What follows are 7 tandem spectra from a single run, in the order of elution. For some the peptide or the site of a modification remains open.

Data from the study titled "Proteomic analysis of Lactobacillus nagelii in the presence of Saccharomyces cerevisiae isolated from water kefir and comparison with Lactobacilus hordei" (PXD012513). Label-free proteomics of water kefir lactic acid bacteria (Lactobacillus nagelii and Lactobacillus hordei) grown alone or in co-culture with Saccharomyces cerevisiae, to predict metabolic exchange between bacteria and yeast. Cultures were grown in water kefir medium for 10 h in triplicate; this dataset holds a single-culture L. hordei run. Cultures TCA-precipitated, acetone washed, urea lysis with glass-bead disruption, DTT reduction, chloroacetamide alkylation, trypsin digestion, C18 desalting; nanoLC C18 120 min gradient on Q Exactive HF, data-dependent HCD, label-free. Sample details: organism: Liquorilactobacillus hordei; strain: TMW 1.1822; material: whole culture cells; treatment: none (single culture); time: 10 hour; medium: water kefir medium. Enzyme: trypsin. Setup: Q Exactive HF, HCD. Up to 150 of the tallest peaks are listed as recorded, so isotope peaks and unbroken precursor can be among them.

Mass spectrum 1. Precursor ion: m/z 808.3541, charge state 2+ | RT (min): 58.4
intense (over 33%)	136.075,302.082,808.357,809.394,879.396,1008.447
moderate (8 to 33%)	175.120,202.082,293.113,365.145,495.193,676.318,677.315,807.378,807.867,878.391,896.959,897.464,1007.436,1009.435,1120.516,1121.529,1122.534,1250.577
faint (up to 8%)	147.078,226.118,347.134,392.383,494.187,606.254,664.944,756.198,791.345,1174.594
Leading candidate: NSYELEAMSNYHR as its M+2 isotope [99%]
Chemical formula: C68H100N20O24S; Calculated monoisotopic mass: 1612.6940 Da; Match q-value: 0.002; Measured neutral mass: 1614.694 Da (M+2 peak); Order not shown by the fragments: N1-S2, A7-M8, S9-H12
Fragment assignments: 136.08 (Y immonium), 175.12 (y1), 202.08 (b2), 293.11 (internal YE), 347.13 (b3-H2O), 365.15 (b3), 494.19 (b4), 676.32 (y5), 878.39 (y7), 879.40 (y7 isotope), 1007.44 (y8), 1008.45 (y8 isotope), 1120.52 (y9), 1121.53 (y9 isotope), 1122.53 (y9 2nd isotope)

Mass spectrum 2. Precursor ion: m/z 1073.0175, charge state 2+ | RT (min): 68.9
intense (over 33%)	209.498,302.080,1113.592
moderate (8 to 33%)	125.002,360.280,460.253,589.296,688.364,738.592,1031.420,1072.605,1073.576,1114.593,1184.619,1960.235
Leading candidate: IAVDAM(ox)GGDNAPQTVVEGVER as its M+1 isotope [85%] / other [15%]
Chemical formula: C88H146N26O34S; Calculated monoisotopic mass: 2143.0215 Da; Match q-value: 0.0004; Measured neutral mass: 2144.020 Da (M+1 peak); Order not shown by the fragments: I1-N10, P12-V15, G18-R21
Fragment assignments: 460.25 (y4), 589.30 (y5), 688.36 (y6), 1113.59 (y10), 1114.59 (y10 isotope), 1184.62 (y11)

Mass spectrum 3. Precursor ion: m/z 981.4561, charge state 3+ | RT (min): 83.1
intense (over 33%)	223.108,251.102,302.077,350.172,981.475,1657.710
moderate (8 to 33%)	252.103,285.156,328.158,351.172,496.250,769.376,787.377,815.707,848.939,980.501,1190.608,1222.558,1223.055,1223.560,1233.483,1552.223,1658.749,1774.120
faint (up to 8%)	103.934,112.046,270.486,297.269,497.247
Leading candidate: SYVFPETSVSSVPNDNDETSFESFKK as its M+2 isotope [60%] / other [40%]
Measured neutral mass: 2941.346 Da (M+2 peak)
Fragment assignments: 223.11 (a2), 251.10 (b2), 252.10 (b2 isotope), 350.17 (b3), 497.25 (b4), 1222.56 (y22^2+), 1223.06 (y22^2+ isotope), 1223.56 (y22^2+ 2nd isotope), 1657.71 (y14)

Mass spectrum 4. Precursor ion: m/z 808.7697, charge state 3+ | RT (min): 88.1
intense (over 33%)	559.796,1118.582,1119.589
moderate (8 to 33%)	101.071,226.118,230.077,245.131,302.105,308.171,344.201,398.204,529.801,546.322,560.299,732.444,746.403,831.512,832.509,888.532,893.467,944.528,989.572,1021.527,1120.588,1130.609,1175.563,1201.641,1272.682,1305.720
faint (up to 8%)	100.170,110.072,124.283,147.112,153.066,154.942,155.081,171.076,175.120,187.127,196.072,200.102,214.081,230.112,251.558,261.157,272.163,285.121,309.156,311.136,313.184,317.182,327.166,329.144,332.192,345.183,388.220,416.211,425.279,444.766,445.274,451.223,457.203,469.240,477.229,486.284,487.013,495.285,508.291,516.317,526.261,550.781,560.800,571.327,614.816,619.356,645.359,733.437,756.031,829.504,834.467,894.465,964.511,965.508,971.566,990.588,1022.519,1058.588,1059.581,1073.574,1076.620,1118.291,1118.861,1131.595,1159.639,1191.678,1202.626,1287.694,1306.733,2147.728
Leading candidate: AVHPTILVGTSTQPGAFTEEVIR as its M+1 isotope [99%]
Chemical formula: C108H175N29O34; Calculated monoisotopic mass: 2422.2856 Da; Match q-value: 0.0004; Measured neutral mass: 2423.287 Da (M+1 peak); Order not shown by the fragments: A1-H3, P4-I6, T12-Q13, E20-I22
Fragment assignments: 101.07 (Q immonium), 110.07 (H immonium), 155.08 (internal PG), 175.12 (y1), 226.12 (internal QP), 230.11 (internal TQ), 308.17 (b3), 309.16 (internal TQP-H2O), 327.17 (internal TQP), 425.28 (internal PTIL), 444.77 (b9^2+), 486.28 (b10-H2O^2+), 495.29 (b10^2+), 516.32 (y4), 529.80 (b11-H2O^2+), 550.78 (y10-H2O^2+), 559.80 (y10^2+), 560.30 (y10^2+ isotope), 560.80 (y10^2+ 2nd isotope), 614.82 (y11-H2O^2+), 619.36 (b6), 645.36 (y5), 732.44 (b7), 746.40 (y6), 831.51 (b8), 832.51 (b8 isotope), 888.53 (b9), 893.47 (y7), 894.47 (y7 isotope), 964.51 (y8), 965.51 (y8 isotope), 971.57 (b10-H2O), 989.57 (b10), 1021.53 (y9), 1058.59 (y20^2+), 1076.62 (b11), 1118.58 (y10), 1119.59 (y10 isotope), 1120.59 (y10 2nd isotope), 1159.64 (b12-H2O), 1287.69 (b13-H2O), 1305.72 (b13), 1306.73 (b13 isotope)

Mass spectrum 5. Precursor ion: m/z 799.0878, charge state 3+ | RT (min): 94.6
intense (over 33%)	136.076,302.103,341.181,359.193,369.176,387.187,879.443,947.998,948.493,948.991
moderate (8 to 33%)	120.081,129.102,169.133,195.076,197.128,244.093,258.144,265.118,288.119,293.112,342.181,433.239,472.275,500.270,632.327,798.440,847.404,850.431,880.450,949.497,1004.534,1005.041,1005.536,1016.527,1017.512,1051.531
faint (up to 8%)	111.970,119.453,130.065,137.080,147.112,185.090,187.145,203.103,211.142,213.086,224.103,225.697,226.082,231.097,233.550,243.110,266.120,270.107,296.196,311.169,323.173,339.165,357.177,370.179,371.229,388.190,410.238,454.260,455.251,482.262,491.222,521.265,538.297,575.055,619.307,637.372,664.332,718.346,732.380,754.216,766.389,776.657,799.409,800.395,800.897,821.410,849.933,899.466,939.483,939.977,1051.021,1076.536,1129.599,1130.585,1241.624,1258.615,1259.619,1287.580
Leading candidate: ETGVLPVVNQVELHPYWSQAK as its M+1 isotope [99%]
Chemical formula: C110H168N28O32; Calculated monoisotopic mass: 2393.2379 Da; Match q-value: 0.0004; Measured neutral mass: 2394.242 Da (M+1 peak); Order not shown by the fragments: E1-T2, V8-V11, E12-H14, P15-W17, S18-A20
Fragment assignments: 129.10 (y1-H2O), 136.08 (Y immonium), 137.08 (Y immonium isotope), 147.11 (y1), 169.13 (internal PV-CO), 197.13 (internal PV), 203.10 (a2), 211.14 (internal LP), 213.09 (b2-H2O), 231.10 (b2), 243.11 (internal NQ), 258.14 (internal TGV), 270.11 (b3-H2O), 288.12 (b3), 296.20 (internal PVV), 339.17 (internal QVE-H2O), 357.18 (internal QVE), 359.19 (a4), 369.18 (b4-H2O), 370.18 (b4-H2O isotope), 371.23 (internal TGVL), 387.19 (b4), 388.19 (b4 isotope), 410.24 (internal PVVN), 433.24 (y4), 472.28 (a5), 482.26 (b5-H2O), 500.27 (b5), 538.30 (internal PVVNQ), 849.93 (y14^2+), 850.43 (y14^2+ isotope), 879.44 (y7), 880.45 (y7 isotope), 899.47 (y15^2+), 939.48 (y16-NH3^2+), 939.98 (y16-NH3^2+ isotope), 948.00 (y16^2+), 948.49 (y16^2+ isotope), 948.99 (y16^2+ 2nd isotope), 949.50 (y16^2+ 3rd isotope), 1004.53 (y17^2+), 1005.04 (y17^2+ isotope), 1005.54 (y17^2+ 2nd isotope), 1258.62 (y10), 1259.62 (y10 isotope)

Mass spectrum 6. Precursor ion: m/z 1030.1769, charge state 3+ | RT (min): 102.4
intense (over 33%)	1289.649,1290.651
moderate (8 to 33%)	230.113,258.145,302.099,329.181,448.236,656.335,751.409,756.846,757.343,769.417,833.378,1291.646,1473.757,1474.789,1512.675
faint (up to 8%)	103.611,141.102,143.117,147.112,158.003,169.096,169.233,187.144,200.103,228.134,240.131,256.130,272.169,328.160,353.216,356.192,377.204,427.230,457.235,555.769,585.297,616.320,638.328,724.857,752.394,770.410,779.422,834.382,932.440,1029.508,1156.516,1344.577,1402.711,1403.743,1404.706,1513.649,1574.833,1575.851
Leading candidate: GLSINWGVHPVLAETPASTDDM(ox)FALATEK as its M+2 isotope [90%]
Chemical formula: C137H212N34O45S; Calculated monoisotopic mass: 3085.5067 Da; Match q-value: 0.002; Measured neutral mass: 3087.509 Da (M+2 peak); Order not shown by the fragments: G1-S3, I4-E14, P16-A17, S18-T19, D20-M22, F23-L25, T27-E28
Fragment assignments: 143.12 (a2), 147.11 (y1), 240.13 (b3-H2O), 256.13 (internal PAS), 258.15 (b3), 353.22 (b4-H2O), 377.20 (y3), 448.24 (y4), 756.85 (y14^2+), 757.34 (y14^2+ isotope), 779.42 (y7), 1029.51 (precursor^3+), 1156.52 (y10), 1344.58 (y12), 1473.76 (b14), 1512.68 (y14), 1574.83 (b15)

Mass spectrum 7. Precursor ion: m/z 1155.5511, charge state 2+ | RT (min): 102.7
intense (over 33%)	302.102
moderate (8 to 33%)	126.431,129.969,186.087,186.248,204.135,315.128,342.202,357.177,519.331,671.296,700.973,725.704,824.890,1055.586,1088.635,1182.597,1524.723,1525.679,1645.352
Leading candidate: NAELNEIENVN(deam)IWESSVYGK as its M+1 isotope [20%] / NAELNEIEN(deam)VNIWESSVYGK as its M+1 isotope [20%] / NAELN(deam)EIENVNIWESSVYGK as its M+1 isotope [10%] / NAELNEIENVNIWESSVYGK as its M+2 isotope [5%] / other [45%]
Measured neutral mass: 2309.088 Da (M+1 peak)
Fragment assignments (best match): 186.09 (b2), 204.14 (y2), 315.13 (b3), 357.18 (internal ELN), 671.30 (b6)